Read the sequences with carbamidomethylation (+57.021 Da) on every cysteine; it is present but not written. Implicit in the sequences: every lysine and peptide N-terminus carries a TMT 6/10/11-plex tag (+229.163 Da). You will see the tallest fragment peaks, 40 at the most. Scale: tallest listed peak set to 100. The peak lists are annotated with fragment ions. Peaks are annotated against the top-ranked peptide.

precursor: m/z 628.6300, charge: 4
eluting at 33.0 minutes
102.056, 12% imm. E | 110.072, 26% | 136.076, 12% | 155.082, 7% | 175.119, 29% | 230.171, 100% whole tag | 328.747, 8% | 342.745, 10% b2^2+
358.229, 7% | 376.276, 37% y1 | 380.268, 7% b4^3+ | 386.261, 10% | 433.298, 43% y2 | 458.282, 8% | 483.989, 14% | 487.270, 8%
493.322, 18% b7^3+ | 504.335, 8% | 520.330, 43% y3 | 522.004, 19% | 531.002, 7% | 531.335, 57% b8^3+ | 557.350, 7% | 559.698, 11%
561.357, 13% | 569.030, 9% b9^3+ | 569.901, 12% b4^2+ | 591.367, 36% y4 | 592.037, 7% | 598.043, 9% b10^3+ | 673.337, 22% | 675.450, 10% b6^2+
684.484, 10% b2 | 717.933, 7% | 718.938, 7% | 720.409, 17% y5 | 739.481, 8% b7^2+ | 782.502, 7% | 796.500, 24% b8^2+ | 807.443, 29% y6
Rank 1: PKPKPNQNLSEASGK, 90%
Mods: only the fixed ones | Formula: C100[13C]16H195N25[15N]4O31 | Error: -3.3 ppm | Cleavages seen: 11 of 14 | Protein: Synaptopodin (Synpo, Q8CC35) | Position in protein: 696-710 | Species: Mus musculus | Neutral mass: 2510.491 Da

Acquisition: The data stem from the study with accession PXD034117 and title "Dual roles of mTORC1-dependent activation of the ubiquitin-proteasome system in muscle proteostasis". The sample was prepared from Mus musculus. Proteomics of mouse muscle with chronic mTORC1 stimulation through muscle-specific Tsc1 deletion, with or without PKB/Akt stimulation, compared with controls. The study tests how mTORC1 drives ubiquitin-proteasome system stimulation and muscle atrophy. Recorded for this sample: material: skeletal muscle. The proteins had been digested by trypsin. Instrument used: Q Exactive HF.